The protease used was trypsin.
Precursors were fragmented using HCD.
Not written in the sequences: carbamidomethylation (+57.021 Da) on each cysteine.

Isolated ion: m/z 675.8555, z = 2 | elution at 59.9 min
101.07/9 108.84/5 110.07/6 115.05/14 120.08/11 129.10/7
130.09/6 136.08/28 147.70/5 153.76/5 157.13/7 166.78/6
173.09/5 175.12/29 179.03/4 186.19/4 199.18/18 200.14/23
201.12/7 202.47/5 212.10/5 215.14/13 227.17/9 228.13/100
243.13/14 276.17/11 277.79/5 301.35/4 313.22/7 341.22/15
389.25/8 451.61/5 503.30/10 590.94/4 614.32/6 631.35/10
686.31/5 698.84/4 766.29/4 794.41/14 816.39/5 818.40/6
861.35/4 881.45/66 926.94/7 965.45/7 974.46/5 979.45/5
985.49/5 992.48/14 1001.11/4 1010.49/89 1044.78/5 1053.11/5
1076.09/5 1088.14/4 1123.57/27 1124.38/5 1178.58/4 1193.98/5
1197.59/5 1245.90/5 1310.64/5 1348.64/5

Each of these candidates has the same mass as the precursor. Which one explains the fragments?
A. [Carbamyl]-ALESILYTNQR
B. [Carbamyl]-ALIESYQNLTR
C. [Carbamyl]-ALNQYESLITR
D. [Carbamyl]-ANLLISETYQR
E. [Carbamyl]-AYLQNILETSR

Choose B, [Carbamyl]-ALIESYQNLTR.

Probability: 0.99
Ion assignments: 101.07 immonium Q, 115.05 b1, 136.08 immonium Y, 175.12 y1, 199.18 internal LI-CO, 200.14 a2, 215.14 internal LT, 227.17 internal LI, 228.13 b2, 243.13 internal IE, 276.17 y2, 313.22 a3, 341.22 b3, 389.25 y3, 503.30 y4, 614.32 y5-NH3, 631.35 y5, 794.41 y6, 881.45 y7, 992.48 y8-H2O, 1010.49 y8, 1123.57 y9